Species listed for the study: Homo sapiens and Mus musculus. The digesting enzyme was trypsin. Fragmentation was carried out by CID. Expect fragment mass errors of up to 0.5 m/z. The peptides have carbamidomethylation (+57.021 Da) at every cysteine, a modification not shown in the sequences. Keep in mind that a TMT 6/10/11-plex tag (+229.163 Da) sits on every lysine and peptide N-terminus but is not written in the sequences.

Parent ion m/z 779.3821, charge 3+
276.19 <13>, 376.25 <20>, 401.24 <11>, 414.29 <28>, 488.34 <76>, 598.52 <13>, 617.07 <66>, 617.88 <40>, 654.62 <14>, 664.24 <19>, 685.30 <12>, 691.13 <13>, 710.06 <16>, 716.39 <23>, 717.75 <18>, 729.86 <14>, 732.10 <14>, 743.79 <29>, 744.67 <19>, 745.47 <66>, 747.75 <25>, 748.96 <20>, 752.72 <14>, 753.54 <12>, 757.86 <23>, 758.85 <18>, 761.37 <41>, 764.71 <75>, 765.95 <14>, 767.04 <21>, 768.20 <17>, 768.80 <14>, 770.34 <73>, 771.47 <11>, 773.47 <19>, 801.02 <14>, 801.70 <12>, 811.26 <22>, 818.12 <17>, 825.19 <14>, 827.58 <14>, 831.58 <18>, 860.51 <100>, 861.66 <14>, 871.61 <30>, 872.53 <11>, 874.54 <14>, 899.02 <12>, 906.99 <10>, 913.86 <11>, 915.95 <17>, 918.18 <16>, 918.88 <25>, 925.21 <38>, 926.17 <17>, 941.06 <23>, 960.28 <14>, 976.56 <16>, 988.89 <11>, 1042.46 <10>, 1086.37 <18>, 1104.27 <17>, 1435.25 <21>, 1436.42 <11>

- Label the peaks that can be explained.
  y2 (276.19) | y4 (488.34) | y6 (716.39) | y13^2 (747.75) | b2 (414.29) | b4 (598.52) | b5 (745.47) | b11^2 (710.06) | b13^2 (811.26) | b14^2 (860.51) | b15^2 (925.21) | b15-18^2 (915.95) | prec-18^3 (773.47)

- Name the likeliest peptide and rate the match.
  ALPSFPTSECVSDVEPDTR
ID confidence: 99%

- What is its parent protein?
  ATP-dependent RNA helicase DDX54 (Ddx54, Q8K4L0, Mus musculus), residues 63 to 81.

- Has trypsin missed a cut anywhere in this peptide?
  There are none.

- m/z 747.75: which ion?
  Identity of m/z 747.75: y13^2 - the last 13 residues (TSECVSDVEPDTR), charge 2+.